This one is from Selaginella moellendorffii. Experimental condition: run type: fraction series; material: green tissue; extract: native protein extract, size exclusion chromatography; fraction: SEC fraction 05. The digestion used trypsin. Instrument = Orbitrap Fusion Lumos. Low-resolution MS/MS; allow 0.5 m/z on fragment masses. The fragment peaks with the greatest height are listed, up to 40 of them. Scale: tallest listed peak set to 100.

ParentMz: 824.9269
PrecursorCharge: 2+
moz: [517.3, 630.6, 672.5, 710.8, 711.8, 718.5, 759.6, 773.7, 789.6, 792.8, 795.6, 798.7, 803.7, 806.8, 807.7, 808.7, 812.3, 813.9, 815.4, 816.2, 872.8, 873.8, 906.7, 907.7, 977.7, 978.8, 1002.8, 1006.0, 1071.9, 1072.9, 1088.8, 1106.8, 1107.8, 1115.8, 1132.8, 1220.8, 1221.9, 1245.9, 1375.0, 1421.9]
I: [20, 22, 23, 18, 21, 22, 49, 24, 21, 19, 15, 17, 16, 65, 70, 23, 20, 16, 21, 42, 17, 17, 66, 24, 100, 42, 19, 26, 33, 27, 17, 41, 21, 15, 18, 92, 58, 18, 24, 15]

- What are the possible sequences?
  LDSINEAFELLEAGK (0.99)

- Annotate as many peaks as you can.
  630.6 -> y(6) | 672.5 -> b(6) | 759.6 -> y(7) | 816.2 -> parent-H2O²⁺ | 906.7 -> y(8) | 907.7 -> y(8)+i | 977.7 -> y(9) | 978.8 -> y(9)+i | 1088.8 -> y(10)-H2O | 1106.8 -> y(10) | 1107.8 -> y(10)+i | 1115.8 -> b(10)-NH3 | 1132.8 -> b(10) | 1220.8 -> y(11) | 1221.9 -> y(11)+i | 1245.9 -> b(11) | 1375.0 -> b(12)

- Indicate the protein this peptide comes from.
  S-(hydroxymethyl)glutathione dehydrogenase (SELMODRAFT_118490, D8RRY0), residues 357 to 371.